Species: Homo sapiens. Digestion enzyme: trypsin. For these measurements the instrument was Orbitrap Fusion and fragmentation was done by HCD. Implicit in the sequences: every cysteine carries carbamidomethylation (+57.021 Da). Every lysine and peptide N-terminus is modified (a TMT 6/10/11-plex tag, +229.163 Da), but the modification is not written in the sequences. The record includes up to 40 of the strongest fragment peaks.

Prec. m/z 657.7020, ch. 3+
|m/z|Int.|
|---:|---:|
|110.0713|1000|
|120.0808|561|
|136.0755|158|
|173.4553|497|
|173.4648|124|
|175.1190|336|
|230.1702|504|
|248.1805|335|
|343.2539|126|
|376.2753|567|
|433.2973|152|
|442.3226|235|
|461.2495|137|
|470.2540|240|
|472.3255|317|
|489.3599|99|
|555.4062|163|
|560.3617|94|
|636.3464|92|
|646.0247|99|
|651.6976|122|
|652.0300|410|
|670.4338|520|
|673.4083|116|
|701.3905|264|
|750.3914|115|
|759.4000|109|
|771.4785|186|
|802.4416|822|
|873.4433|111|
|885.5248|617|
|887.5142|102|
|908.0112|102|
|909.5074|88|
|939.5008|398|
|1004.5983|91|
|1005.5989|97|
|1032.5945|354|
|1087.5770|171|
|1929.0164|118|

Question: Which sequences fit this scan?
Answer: LVIDTNFHTNDIAIR
How sure: firm
Next best: -

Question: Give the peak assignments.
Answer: 110.0713 H immonium | 120.0808 F immonium | 175.1190 y1+ | 230.1702 whole tag | 343.2539 b1+ | 442.3226 b2+ | 461.2495 y8-H2O++ | 470.2540 y8++ | 472.3255 y4+ | 555.4062 b3+ | 651.6976 precursor-H2O+++ | 652.0300 precursor-NH3+++ | 670.4338 b4+ | 701.3905 y6+ | 750.3914 b11++ | 771.4785 b5+ | 802.4416 y7+ | 885.5248 b6+ | 939.5008 y8+ | 1004.5983 a7+ | 1005.5989 a7+ iso1 | 1032.5945 b7+